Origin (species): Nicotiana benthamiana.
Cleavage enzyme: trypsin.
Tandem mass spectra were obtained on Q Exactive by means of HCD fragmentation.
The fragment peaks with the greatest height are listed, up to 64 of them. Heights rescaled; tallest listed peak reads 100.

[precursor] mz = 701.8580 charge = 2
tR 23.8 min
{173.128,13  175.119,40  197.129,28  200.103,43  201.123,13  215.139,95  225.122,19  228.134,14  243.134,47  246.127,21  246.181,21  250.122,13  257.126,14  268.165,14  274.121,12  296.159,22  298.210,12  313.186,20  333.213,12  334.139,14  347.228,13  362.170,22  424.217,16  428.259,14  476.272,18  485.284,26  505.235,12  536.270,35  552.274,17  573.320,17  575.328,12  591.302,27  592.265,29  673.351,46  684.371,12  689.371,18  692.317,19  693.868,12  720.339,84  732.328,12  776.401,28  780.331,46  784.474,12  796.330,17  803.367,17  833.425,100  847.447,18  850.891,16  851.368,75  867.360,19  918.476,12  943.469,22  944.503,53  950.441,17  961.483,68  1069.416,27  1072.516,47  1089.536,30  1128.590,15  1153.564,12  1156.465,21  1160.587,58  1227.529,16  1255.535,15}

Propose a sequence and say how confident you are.
ELAQQIEDETVK, 99%

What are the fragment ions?
833.43 → y7
215.14 → a2
720.34 → y6
961.48 → y8
1160.59 → y10
243.13 → b2
1072.52 → y9-NH3
200.10 → AQ internal
536.27 → y9-H2O++
1089.54 → y9
591.30 → y5
943.47 → y8-H2O
296.16 → b3-H2O
246.18 → y2
313.19 → LAQ internal
225.12 → b2-H2O
476.27 → y4
552.27 → b5-H2O
424.22 → b4-H2O
257.13 → QQ internal
347.23 → y3
201.12 → TV internal
173.13 → TV-CO internal

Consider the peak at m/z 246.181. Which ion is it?
m/z 246.181 is labelled y2, which refers to the last 2 residues (VK), charge 1+.

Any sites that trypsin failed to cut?
No missed cleavages.

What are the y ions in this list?
y2, y3, y4, y5, y6, y7, y8, y9 and y10.

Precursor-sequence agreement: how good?
The expected m/z is 701.8566, making the error +1.9 ppm.